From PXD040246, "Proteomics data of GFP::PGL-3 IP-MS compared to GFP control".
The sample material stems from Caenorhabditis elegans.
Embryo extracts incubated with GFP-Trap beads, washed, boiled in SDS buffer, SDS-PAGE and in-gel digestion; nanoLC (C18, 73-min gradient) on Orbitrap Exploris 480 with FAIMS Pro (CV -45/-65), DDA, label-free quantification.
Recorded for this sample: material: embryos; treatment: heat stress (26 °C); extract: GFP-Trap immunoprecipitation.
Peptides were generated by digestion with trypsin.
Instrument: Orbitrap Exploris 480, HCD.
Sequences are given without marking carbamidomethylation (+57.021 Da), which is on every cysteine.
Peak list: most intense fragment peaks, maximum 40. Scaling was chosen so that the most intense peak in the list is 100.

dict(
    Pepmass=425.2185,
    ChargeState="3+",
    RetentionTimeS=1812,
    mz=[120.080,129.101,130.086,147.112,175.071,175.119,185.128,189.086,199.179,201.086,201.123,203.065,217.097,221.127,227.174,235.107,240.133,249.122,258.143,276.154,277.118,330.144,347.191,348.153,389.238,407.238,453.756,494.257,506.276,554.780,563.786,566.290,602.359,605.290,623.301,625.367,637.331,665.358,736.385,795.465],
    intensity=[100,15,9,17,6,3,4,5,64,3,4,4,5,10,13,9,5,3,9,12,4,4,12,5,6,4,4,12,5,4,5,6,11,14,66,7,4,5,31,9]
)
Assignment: FDSEGLHVIEK
Match confidence: confident
Mods: none; Chemical formula: C57H88N14O19; Calculated monoisotopic mass: 1272.6350 Da; Mass error: -1.1 ppm; Intensity explained: 41%; Bonds covered: 7 of 10; Protein match: Elongator complex protein 2 (elpc-2, Q9NEW7); Protein positions: 728-738; Taxon: Caenorhabditis elegans; Residues the ladder does not order: S3-E4, G5-L6, H7-V8
Annotated peaks: imm(F) at 120.080; y1 at 147.112; y1-18 at 129.101; y2 at 276.154; y1-17 at 130.086; a2 at 235.107; y7 at 795.465; y2-18 at 258.143; y5 at 625.367; y3 at 389.238; y9^2 at 506.276; y10^2 at 563.786; GLHV internal at 407.238; y10-18^2 at 554.780; y8-18^2 at 453.756